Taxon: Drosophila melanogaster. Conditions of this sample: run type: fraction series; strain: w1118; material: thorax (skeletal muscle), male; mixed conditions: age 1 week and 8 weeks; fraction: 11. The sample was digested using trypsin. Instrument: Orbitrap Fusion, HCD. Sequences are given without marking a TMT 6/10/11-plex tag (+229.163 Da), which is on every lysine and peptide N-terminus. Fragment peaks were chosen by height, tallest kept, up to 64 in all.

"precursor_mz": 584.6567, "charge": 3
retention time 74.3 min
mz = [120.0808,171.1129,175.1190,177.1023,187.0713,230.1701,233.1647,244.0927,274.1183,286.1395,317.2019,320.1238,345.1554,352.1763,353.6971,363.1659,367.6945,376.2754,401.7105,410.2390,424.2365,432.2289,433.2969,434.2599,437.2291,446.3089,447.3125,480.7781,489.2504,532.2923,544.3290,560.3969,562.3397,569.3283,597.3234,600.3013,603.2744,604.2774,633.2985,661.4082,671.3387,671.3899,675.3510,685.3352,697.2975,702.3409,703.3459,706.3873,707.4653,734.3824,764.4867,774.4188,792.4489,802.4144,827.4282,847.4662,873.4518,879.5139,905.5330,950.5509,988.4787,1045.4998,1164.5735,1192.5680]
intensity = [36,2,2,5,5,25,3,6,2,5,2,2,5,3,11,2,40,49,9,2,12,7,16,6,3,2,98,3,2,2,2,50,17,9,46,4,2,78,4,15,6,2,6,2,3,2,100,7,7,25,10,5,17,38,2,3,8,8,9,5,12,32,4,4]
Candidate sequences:
1) SDGDVVADGFLAK, probability 0.99
Modified residues: only the fixed ones
Calculated monoisotopic mass: 1750.9507 Da
Precursor mass error: -1.4 ppm
Matched intensity: 67%
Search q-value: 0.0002
From protein: Cubilin homolog (Cubn, Q9W332)
Protein positions: 2994-3006
Organism: Drosophila melanogaster
Precursor neutral mass: 1750.948 Da
Annotation: 120.08 imm(F), 171.11 int(VA), 187.07 int(AD), 230.17 whole tag, 244.09 int(ADG), 286.14 int(VAD), 317.20 b1, 320.12 int(DGF), 376.28 y1, 432.23 b2, 447.31 y2, 489.25 b3, 560.40 y3, 604.28 b4, 675.35 a5, 685.34 b5-H2O, 703.35 b5, 707.47 y4, 764.49 y5, 774.42 a6, 802.41 b6, 873.45 b7, 879.51 y6, 950.55 y7, 988.48 b8, 1045.50 b9, 1164.57 a10, 1192.57 b10
Likely also present: FGYHIIMVEGK (3+, m/z 584.67): 433.30 y2, 434.26 b2, 562.34 y3, 597.32 b3, 661.41 y4, 734.38 b4, 792.45 y5, 847.47 b5, 905.53 y6